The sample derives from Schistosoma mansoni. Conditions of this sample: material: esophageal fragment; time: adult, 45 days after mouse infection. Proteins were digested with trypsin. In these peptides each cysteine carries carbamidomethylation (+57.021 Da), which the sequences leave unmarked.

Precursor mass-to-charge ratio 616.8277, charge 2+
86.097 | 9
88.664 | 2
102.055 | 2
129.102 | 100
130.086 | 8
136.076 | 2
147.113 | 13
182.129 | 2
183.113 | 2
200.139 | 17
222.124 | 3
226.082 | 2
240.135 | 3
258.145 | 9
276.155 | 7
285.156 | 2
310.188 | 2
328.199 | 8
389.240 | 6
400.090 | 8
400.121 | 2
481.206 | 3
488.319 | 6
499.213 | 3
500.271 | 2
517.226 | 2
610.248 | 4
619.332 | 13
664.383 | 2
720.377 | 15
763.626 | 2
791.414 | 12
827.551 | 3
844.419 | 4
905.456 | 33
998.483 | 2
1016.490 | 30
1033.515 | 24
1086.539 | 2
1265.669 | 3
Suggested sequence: AKQNATTEIEK
Estimated probability: 0.99
Runners-up: none close
Modifications: none
Molecular formula: C51H89N15O20
Monoisotopic mass: 1231.6408 Da
Matched intensity: 86%
Bonds covered: 8 of 10
From protein: Proteasome subunit alpha type-3 (G4VHX9)
Neutral mass: 1231.641 Da
Stretches of unproven order: A1-K2, T7-E8
Peak annotations: 86.097 is immonium L/I, 102.055 is immonium E, 129.102 is y1-H2O, 130.086 is y1-NH3, 147.113 is y1, 182.129 is b2-H2O, 183.113 is b2-NH3, 200.139 is b2, 258.145 is y2-H2O, 276.155 is y2, 310.188 is b3-H2O, 328.199 is b3, 389.240 is y3, 500.271 is y4-H2O, 619.332 is y5, 720.377 is y6, 791.414 is y7, 844.419 is b8, 905.456 is y8, 1016.490 is y9-NH3, 1033.515 is y9, 1086.539 is b10